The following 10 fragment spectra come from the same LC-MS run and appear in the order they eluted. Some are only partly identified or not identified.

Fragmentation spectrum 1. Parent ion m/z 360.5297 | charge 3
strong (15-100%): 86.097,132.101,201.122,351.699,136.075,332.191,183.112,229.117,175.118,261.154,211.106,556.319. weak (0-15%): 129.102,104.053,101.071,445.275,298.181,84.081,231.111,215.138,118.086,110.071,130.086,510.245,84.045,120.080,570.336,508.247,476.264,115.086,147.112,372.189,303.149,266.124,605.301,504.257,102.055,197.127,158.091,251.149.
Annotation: 86.097 is immonium L/I, 175.118 is y(1), 104.053 is immonium M, 101.071 is immonium Q, 110.071 is immonium H, 510.245 is b(4), 84.045 is immonium Q-NH3, 570.336 is y(6), 476.264 is int(IHQP), 158.091 is y(1)-NH3
Candidate sequences:
#1 MIHQPLGGAR (prob. 0.25)
#2 other (prob. 0.75)

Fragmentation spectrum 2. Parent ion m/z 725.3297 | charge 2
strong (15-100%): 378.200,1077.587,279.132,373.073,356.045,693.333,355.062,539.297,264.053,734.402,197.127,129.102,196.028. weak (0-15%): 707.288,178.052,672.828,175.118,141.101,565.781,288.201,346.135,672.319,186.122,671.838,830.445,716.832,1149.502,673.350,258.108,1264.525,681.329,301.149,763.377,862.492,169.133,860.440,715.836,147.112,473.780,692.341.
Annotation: 693.333 is precursor-CH4SO++, 175.118 is y(1), 716.832 is precursor-NH3++, 1149.502 is y(11), 1264.525 is y(12), 301.149 is b(2), 763.377 is y(7), 692.341 is y(6)
Candidate sequences:
#1 K[+57.0215]DEADAAAVEAM[+15.9949]R (prob. 0.35)
#2 other (prob. 0.65)

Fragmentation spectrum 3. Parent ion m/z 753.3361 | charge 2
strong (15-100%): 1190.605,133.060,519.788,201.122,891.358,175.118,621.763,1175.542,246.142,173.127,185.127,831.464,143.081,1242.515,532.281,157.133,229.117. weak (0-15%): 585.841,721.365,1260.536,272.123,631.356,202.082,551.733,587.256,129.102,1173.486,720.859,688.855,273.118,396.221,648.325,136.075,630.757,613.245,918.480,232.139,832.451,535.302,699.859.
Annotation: 133.060 is y(1), 891.358 is b(8), 621.763 is b(12)-H2O++, 246.142 is y(2), 143.081 is b(2), 1242.515 is b(12)-H2O, 229.117 is y(2)-NH3, 1260.536 is b(12), 272.123 is b(3), 551.733 is b(10)++, 587.256 is b(11)++, 1173.486 is b(11), 273.118 is int(NAS), 136.075 is immonium Y, 630.757 is b(12)++
Candidate sequences:
#1 AAEYM[+15.9949]THAPNASLN (prob. 0.70)
#2 AAEYM[+15.9949]THAPNASIN (prob. 0.25)

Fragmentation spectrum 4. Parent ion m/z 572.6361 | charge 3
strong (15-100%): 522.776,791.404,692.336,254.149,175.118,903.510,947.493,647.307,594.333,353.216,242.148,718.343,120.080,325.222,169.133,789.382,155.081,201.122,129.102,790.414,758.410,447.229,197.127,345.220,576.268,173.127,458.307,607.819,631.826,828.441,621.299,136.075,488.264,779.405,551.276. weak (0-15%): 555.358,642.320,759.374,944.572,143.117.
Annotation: no assignments
Candidate sequences: no confident match

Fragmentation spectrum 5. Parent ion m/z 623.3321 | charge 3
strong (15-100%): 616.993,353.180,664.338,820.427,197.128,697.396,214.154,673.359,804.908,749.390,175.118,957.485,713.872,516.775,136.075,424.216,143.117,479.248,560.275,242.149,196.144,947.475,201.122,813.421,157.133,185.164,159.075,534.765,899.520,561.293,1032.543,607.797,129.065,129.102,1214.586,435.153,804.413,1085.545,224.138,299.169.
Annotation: 616.993 is precursor-H2O+++, 353.180 is b(3)-NH3, 664.338 is y(11)++, 820.427 is y(7), 214.154 is a(2), 673.359 is y(6), 804.908 is y(14)-NH3++, 749.390 is y(13)++, 175.118 is y(1), 957.485 is y(8), 713.872 is y(12)++, 424.216 is b(4)-NH3, 479.248 is y(8)++, 560.275 is y(5), 242.149 is b(2), 813.421 is y(14)++, 534.765 is y(9)-NH3++, 607.797 is y(10)++, 129.065 is int(GA), 1214.586 is y(10), 804.413 is y(14)-H2O++, 1085.545 is y(9), 224.138 is b(2)-H2O, 299.169 is int(QAV)
Candidate sequences:
#1 QLQAVIEQHFLEQGAR at M+1 (prob. 0.99)
Calculated mass: 1865.9748 Da

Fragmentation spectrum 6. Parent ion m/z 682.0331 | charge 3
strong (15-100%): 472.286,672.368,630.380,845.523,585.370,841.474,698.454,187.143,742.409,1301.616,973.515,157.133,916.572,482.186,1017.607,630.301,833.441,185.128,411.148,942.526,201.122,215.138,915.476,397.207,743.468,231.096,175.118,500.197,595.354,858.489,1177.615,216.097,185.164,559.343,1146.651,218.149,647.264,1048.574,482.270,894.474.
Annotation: no assignments
Candidate sequences: not identified

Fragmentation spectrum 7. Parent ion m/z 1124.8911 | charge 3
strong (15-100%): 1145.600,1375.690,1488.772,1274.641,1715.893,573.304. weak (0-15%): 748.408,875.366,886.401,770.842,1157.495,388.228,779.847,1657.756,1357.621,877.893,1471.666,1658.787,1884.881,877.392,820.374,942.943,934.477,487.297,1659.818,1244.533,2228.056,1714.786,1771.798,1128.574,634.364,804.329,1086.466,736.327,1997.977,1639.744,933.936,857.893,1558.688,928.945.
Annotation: 875.366 is b(8), 886.401 is b(18)++, 770.842 is b(15)-H2O++, 1157.495 is b(11), 779.847 is b(15)++, 1657.756 is b(16), 1357.621 is b(13), 877.893 is b(18)-NH3++, 1471.666 is b(14), 1884.881 is b(19), 877.392 is b(18)-H2O++, 820.374 is b(16)-H2O++, 942.943 is b(19)++, 1244.533 is b(12), 2228.056 is b(22), 1714.786 is b(17), 1771.798 is b(18), 804.329 is b(7), 1086.466 is b(10), 736.327 is b(14)++, 1997.977 is b(20), 1639.744 is b(16)-H2O, 933.936 is b(19)-H2O++, 857.893 is b(17)++, 1558.688 is b(15)
Candidate sequences:
#1 AAEYMTHAPNASINSVGGIITEPNAVN[+0.9840]FVNLR at M+1 (prob. 0.30)
#2 AAEYMTHAPNASINSVGGIITEPNAVNFVN[+0.9840]LR at M+1 (prob. 0.30)
#3 AAEYMTHAPNASINSVGGIITEPN[+0.9840]AVNFVNLR at M+1 (prob. 0.25)
#4 other (prob. 0.15)

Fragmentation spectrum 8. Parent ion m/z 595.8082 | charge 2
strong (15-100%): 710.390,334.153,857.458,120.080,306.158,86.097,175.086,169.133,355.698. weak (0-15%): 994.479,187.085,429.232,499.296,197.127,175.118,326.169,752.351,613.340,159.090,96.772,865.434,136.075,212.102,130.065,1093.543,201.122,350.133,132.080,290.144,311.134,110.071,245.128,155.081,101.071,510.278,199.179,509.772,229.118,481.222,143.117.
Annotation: 120.080 is immonium F, 86.097 is immonium L/I, 169.133 is a(2), 994.479 is y(8), 429.232 is int(VEIS), 197.127 is b(2), 175.118 is y(1), 326.169 is b(3), 752.351 is y(6), 865.434 is y(7), 1093.543 is y(9), 290.144 is y(2)
Candidate sequences:
#1 PVEISVFEDR (prob. 0.75)
#2 other (prob. 0.25)

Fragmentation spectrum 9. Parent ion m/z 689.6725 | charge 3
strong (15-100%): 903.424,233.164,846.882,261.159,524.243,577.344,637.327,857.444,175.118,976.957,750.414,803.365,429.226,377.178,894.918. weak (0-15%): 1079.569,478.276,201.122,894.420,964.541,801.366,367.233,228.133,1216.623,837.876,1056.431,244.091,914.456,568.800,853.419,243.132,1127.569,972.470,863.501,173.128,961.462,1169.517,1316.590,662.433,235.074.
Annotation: 903.424 is y(15)++, 233.164 is a(2), 846.882 is y(14)++, 261.159 is b(2), 524.243 is y(4), 637.327 is y(5), 175.118 is y(1), 976.957 is y(16)++, 750.414 is y(6), 803.365 is y(13)++, 377.178 is y(3), 894.918 is y(15)-NH3++, 1079.569 is y(9), 201.122 is int(IS), 894.420 is y(15)-H2O++, 964.541 is y(8), 1216.623 is y(10), 837.876 is y(14)-H2O++, 863.501 is y(7), 173.128 is int(IS-CO), 1316.590 is b(11)
Candidate sequences:
#1 LFISC[+57.0215]NDHDTLLLFSDR at M+1 (prob. 0.99)
Calculated mass: 2064.9939 Da

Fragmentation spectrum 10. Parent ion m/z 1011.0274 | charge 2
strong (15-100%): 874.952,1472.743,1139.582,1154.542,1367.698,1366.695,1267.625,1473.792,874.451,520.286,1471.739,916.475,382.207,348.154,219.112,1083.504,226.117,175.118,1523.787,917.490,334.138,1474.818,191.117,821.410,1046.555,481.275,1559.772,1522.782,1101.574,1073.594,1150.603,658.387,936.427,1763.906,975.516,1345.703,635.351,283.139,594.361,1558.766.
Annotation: 1154.542 is y(10), 1367.698 is y(12) isotope, 1366.695 is y(12), 1267.625 is y(11), 520.286 is y(4), 1083.504 is y(9), 175.118 is y(1), 334.138 is int(AFD), 821.410 is y(7), 635.351 is b(7)-H2O, 283.139 is int(PQG)
Candidate sequences:
#1 GLSPQGIVIAFDTAEPTFR at M+2 (prob. 0.90)
Calculated mass: 2018.0473 Da

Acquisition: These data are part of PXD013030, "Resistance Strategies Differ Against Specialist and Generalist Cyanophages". The sample: organism: Synechococcus; treatment: cyanophage infection. Enzymatic digestion was performed using trypsin. Instrument = Q Exactive; fragmentation = HCD.